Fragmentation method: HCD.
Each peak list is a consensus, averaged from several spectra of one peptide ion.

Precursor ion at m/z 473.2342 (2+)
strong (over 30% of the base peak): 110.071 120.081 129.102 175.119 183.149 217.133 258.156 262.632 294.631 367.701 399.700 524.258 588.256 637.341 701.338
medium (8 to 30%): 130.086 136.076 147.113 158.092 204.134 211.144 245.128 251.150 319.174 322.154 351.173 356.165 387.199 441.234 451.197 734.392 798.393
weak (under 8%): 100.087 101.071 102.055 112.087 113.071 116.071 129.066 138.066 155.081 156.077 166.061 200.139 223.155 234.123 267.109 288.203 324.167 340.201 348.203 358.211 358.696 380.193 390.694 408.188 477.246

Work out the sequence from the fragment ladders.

The precursor m/z of 473.2342 at charge 2+ translates to a neutral mass of 944.454 Da.

y ladder (C-terminus first), start = water + proton (19.018):
y1 175.119: +156.101 = R
y2 322.154: +147.035 = M(+15.99)
y3 451.197: +129.043 = E
y4 588.256: +137.059 = H
y5 701.338: +113.082 = L/I
y6 798.393: +97.055 = P
Difference between MH+ and the last y ion: 147.07 = F

The b series is read from the N-terminus and starts from a proton (1.007):
b2 245.128: +244.121 = a gap (could be F + P, or L/I + M, in either order)
b3 358.211: +113.083 = L/I

Record: peptide FPLHEM(ox)R, matched; mass 944.454 Da, calculated. The mass differences alone cannot distinguish L from I.

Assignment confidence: confident
Peak identities: [(102.06, "immonium E"), (110.07, "immonium H"), (112.09, "immonium R-NH3"), (120.08, "immonium F"), (158.09, "y1-NH3"), (175.12, "y1"), (183.15, "int PL-CO"), (211.14, "int PL"), (217.13, "a2"), (223.16, "int LH-CO"), (245.13, "b2"), (251.15, "int LH"), (258.16, "y2-CH4SO"), (262.63, "y4-CH4SO(2+)"), (267.11, "int HE"), (294.63, "y4(2+)"), (319.17, "y5-CH4SO(2+)"), (322.15, "y2"), (340.20, "b3-H2O"), (348.20, "int PLH"), (351.17, "y5(2+)"), (358.21, "b3"), (367.70, "y6-CH4SO(2+)"), (380.19, "int LHE"), (387.20, "y3-CH4SO"), (390.69, "y6-H2O(2+)"), (399.70, "y6(2+)"), (441.23, "parent-CH4SO(2+)"), (451.20, "y3"), (477.25, "int PLHE"), (524.26, "y4-CH4SO"), (588.26, "y4"), (637.34, "y5-CH4SO"), (701.34, "y5"), (734.39, "y6-CH4SO"), (798.39, "y6")]